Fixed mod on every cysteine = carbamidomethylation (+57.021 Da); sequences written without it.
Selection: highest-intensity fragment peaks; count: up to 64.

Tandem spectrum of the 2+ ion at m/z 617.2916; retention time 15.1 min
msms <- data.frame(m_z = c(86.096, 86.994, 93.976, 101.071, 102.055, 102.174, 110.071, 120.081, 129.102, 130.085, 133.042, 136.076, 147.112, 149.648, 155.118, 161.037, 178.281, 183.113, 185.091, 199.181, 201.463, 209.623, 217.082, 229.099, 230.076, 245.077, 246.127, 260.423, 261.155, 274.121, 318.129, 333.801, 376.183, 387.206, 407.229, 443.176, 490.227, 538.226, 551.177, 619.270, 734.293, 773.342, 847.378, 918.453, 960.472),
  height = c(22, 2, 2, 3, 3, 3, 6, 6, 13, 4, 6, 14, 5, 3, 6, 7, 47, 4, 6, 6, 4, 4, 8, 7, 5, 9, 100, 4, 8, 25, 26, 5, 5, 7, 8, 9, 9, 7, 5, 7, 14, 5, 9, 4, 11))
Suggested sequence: CILIDENDNK (99%)
Modifications: only the fixed ones | Formula: C50H84N14O20S | Theoretical neutral mass: 1232.5707 Da | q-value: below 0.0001 | Observed mass: 1232.569 Da
Peak annotations:
86.096 immonium L/I
102.055 immonium E
129.102 y1-H2O
130.085 y1-NH3
133.042 a1
147.112 y1
217.082 internal-DE-CO
230.076 internal-ND
245.077 internal-DE
246.127 a2
261.155 y2
274.121 b2
376.183 y3
387.206 b3
490.227 y4
619.270 y5
734.293 y6
847.378 y7
960.472 y8

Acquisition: In terms of species, the sample is from Homo sapiens. Sample conditions: material: conditioned medium; strain: leader subpopulation. Protein cleavage by trypsin. Instrument: Thermo Orbitrap Fusion Lumos Tribrid; fragmentation: HCD.